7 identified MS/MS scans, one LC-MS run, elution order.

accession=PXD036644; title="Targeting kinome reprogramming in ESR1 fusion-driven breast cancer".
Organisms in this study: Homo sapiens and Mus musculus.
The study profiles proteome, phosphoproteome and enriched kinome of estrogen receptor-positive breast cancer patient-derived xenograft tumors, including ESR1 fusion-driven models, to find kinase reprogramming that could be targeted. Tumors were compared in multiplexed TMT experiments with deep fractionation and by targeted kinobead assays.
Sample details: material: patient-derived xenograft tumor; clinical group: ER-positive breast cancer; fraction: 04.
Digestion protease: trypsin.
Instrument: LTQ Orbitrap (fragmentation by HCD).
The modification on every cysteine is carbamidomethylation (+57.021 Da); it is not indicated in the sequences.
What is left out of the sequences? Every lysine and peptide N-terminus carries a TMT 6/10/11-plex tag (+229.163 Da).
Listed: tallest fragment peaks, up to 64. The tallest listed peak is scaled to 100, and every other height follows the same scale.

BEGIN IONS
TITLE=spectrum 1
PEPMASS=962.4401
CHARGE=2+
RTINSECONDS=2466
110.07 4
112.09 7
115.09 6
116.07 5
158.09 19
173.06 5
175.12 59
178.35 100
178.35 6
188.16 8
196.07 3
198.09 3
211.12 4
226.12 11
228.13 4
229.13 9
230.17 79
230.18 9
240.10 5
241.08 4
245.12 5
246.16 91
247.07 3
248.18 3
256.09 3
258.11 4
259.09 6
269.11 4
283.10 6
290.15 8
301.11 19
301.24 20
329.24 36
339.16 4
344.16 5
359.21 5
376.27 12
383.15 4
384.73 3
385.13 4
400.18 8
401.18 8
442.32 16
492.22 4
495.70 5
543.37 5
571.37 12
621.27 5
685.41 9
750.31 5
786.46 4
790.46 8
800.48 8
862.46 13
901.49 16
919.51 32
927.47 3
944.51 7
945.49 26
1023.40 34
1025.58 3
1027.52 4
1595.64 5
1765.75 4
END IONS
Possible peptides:
#1 VIENTDGSEEEMDAR, probability 0.99
Theoretical neutral mass: 1922.8730 Da
Backbone bonds with an ion: 11 of 14
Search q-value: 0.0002
Neutral mass: 1922.866 Da
Stretches of unproven order: G7-E9, M12-D13
Fragment matches: {"246.16": "y2", "230.17": "whole tag", "175.12": "y1", "329.24": "b1", "1023.40": "y9", "301.24": "a1", "158.09": "y1-NH3", "442.32": "b2", "901.49": "b6", "571.37": "b3", "685.41": "b4", "229.13": "y2-NH3", "112.09": "imm. R-NH3", "259.09": "int(EE)", "750.31": "y6", "344.16": "y3-NH3", "543.37": "a3", "621.27": "y5", "173.06": "int(DG)", "1595.64": "y14", "786.46": "b5", "1027.52": "b8-H2O", "492.22": "y4", "241.08": "int(EE-H2O)", "247.07": "int(MD)"}

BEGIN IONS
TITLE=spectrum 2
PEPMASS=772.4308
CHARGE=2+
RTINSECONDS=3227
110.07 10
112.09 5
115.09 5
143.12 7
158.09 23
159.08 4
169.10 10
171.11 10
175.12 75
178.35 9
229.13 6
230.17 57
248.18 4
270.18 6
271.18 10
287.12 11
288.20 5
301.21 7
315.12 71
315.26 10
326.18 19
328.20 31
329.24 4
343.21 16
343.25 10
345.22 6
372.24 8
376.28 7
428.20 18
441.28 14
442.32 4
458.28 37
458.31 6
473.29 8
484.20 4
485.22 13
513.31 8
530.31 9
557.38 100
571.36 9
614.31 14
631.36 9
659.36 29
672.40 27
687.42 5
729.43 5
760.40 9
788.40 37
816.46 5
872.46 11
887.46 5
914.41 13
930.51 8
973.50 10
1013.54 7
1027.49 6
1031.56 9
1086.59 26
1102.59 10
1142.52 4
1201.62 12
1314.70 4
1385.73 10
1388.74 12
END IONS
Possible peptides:
#1 LDLTGSGGTAVPAR, probability 0.99
Theoretical neutral mass: 1542.8569 Da
Backbone bonds with an ion: 11 of 13
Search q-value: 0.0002
Neutral mass: 1542.847 Da
Stretches of unproven order: P12-A13
Fragment matches: {"175.12": "y1", "230.17": "whole tag", "458.28": "b2", "1086.59": "y12", "158.09": "y1-NH3", "326.18": "y3-NH3", "343.21": "y3", "1201.62": "y13", "872.46": "y10", "973.50": "y11", "315.26": "a1", "1102.59": "b10", "343.25": "b1", "1031.56": "b9", "571.36": "b3", "930.51": "b8", "513.31": "y5", "1013.54": "b9-H2O", "229.13": "y2-NH3", "729.43": "b5", "816.46": "b6", "112.09": "imm. R-NH3"}

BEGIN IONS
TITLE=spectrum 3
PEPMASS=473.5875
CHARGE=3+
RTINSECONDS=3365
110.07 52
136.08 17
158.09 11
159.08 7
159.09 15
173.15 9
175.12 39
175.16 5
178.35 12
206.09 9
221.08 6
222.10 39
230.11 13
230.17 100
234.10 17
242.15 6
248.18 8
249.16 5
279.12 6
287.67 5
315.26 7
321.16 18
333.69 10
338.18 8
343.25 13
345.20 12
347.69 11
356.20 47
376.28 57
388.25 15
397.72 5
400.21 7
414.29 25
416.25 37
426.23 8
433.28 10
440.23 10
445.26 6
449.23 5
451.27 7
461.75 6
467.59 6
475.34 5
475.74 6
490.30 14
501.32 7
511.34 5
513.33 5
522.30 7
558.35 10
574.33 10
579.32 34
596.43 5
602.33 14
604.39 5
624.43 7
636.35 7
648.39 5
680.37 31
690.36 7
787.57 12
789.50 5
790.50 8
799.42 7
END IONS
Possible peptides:
#1 WWHTGALYR, probability 0.99
Theoretical neutral mass: 1417.7458 Da
Backbone bonds with an ion: 8 of 8
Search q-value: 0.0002
Neutral mass: 1417.741 Da
Stretches of unproven order: none
Fragment matches: {"230.17": "whole tag", "110.07": "imm. H", "175.12": "y1", "416.25": "b1", "579.32": "y5", "680.37": "y6", "321.16": "y2-NH3", "136.08": "imm. Y", "388.25": "a1", "159.09": "imm. W", "602.33": "b2", "230.11": "int(TGA)", "158.09": "y1-NH3", "440.23": "b5-H2O++", "574.33": "a2", "338.18": "y2", "522.30": "y4", "799.42": "y7-H2O", "400.21": "y7-H2O++", "451.27": "y3", "242.15": "int(GAL)", "467.59": "parent-H2O+++", "475.74": "b6-H2O++", "449.23": "b5++"}

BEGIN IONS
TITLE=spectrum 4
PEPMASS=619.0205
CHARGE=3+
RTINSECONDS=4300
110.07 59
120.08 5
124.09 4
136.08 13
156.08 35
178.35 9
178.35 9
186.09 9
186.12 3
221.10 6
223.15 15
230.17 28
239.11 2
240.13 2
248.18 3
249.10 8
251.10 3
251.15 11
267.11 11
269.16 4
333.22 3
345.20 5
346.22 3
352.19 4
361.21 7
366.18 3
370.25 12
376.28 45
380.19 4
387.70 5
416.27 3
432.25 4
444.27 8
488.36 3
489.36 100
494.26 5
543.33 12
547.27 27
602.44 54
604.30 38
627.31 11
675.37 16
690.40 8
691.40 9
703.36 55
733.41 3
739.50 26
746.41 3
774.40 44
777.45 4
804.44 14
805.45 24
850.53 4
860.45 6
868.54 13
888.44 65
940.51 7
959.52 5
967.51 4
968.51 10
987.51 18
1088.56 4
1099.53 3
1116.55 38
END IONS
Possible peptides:
#1 MADGVANVEHILK, probability 0.99
Theoretical neutral mass: 1854.0439 Da
Backbone bonds with an ion: 12 of 12
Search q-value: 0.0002
Neutral mass: 1854.040 Da
Stretches of unproven order: none
Fragment matches: {"489.36": "y2", "888.44": "b7", "110.07": "imm. H", "703.36": "b5", "602.44": "y3", "376.28": "y1", "774.40": "b6", "604.30": "b4", "1116.55": "b9", "230.17": "whole tag", "547.27": "b3", "739.50": "y4", "987.51": "b8", "675.37": "a5", "223.15": "int(HI-CO)", "868.54": "y5", "370.25": "y4++", "627.31": "b10++", "251.15": "int(HI)", "267.11": "int(EH)", "186.09": "int(AN)", "249.10": "int(EH-H2O)", "361.21": "b1", "860.45": "a7", "959.52": "a8", "380.19": "int(EHI)", "432.25": "b2", "850.53": "y5-H2O", "1088.56": "a9", "1099.53": "b9-NH3", "746.41": "a6", "333.22": "a1", "366.18": "int(VEH)", "239.11": "int(EH-CO)"}

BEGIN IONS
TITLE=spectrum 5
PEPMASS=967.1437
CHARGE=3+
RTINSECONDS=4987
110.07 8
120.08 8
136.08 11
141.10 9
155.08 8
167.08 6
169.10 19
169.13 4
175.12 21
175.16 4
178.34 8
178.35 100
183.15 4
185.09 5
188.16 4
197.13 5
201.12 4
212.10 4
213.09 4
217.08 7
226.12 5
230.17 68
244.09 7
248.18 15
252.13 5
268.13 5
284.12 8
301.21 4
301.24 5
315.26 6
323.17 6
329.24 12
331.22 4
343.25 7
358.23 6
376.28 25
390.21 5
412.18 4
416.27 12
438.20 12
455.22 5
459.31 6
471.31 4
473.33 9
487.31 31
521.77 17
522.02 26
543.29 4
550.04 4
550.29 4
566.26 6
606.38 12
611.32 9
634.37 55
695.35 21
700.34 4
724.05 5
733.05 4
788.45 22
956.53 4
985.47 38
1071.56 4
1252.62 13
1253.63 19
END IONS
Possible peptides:
#1 VSAFPGPADQMTDTPAVPSTFYSQR, probability 0.99
Theoretical neutral mass: 2898.4061 Da
Backbone bonds with an ion: 12 of 24
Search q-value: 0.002
Neutral mass: 2898.409 Da
Stretches of unproven order: P5-G6, P7-A8, Q10-T14, P15-V17, P18-T20, F21-Y22, S23-Q24
Fragment matches: {"230.17": "whole tag", "634.37": "b4", "985.47": "y8", "487.31": "b3", "788.45": "b6", "175.12": "y1", "1253.63": "y11 13C", "1252.62": "y11", "438.20": "int(PGPAD)", "416.27": "b2", "606.38": "a4", "329.24": "b1", "136.08": "imm. Y", "120.08": "imm. F", "284.12": "int(PAD)", "459.31": "a3", "566.26": "int(PGPADQ)", "323.17": "int(PGPA)", "226.12": "int(GPA)", "252.13": "int(PGP)", "390.21": "y3", "301.24": "a1", "1071.56": "b9", "412.18": "int(TFY)", "700.34": "y5", "956.53": "b8"}

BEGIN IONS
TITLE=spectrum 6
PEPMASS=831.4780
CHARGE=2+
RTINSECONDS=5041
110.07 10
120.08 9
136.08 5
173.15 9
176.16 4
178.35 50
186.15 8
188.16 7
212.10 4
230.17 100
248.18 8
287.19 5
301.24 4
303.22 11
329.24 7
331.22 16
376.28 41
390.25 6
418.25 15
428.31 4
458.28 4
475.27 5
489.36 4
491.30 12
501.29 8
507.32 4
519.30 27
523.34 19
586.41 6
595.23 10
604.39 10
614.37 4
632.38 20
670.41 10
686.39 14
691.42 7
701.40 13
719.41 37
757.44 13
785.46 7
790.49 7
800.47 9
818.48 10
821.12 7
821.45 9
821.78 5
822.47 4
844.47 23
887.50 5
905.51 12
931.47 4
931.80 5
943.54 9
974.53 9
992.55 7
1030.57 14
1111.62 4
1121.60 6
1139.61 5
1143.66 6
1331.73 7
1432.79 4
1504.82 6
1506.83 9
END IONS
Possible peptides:
#1 TSTLSVSSFFK, probability 0.99
Theoretical neutral mass: 1660.9442 Da
Backbone bonds with an ion: 10 of 10
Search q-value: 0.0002
Neutral mass: 1660.941 Da
Stretches of unproven order: none
Fragment matches: {"230.17": "whole tag", "376.28": "y1", "719.41": "b5", "519.30": "b3", "844.47": "y5", "632.38": "b4", "523.34": "y2", "331.22": "b1", "418.25": "b2", "1030.57": "y7", "701.40": "b5-H2O", "757.44": "y4", "905.51": "b7", "491.30": "a3", "303.22": "a1", "604.39": "a4", "670.41": "y3", "818.48": "b6", "120.08": "imm. F", "974.53": "b8-H2O", "943.54": "y6", "800.47": "b6-H2O", "501.29": "b3-H2O", "1331.73": "y10", "992.55": "b8", "790.49": "a6", "691.42": "a5", "1143.66": "y8", "390.25": "a2", "1121.60": "b9-H2O", "1139.61": "b9", "887.50": "b7-H2O", "614.37": "b4-H2O", "1111.62": "a9", "822.47": "parent-H2O++"}

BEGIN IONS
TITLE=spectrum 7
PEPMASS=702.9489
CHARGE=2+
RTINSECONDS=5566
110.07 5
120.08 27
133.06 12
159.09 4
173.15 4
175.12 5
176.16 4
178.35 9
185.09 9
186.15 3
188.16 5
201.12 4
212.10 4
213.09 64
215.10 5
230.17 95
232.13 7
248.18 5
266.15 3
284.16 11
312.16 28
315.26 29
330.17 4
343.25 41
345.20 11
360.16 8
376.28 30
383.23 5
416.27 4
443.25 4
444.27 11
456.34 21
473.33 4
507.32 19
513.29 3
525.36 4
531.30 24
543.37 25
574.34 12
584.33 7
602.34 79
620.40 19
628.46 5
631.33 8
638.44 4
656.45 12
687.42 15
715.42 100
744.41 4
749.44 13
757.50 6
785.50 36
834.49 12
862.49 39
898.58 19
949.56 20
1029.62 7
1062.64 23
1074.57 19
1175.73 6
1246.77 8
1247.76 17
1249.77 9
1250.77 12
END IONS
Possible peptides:
#1 ILSLELMK, probability 0.99
Theoretical neutral mass: 1403.8828 Da
Backbone bonds with an ion: 7 of 7
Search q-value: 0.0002
Neutral mass: 1403.883 Da
Stretches of unproven order: none
Fragment matches: {"230.17": "whole tag", "343.25": "b1", "785.50": "b5", "376.28": "y1", "315.26": "a1", "312.16": "int(SLE-H2O)", "543.37": "b3", "1062.64": "y7", "456.34": "b2", "949.56": "y6", "620.40": "y3", "507.32": "y2", "898.58": "b6", "749.44": "y4", "656.45": "b4", "1029.62": "b7", "757.50": "a5", "628.46": "a4", "638.44": "b4-H2O", "525.36": "b3-H2O", "330.17": "int(SLE)", "443.25": "int(LSLE)"}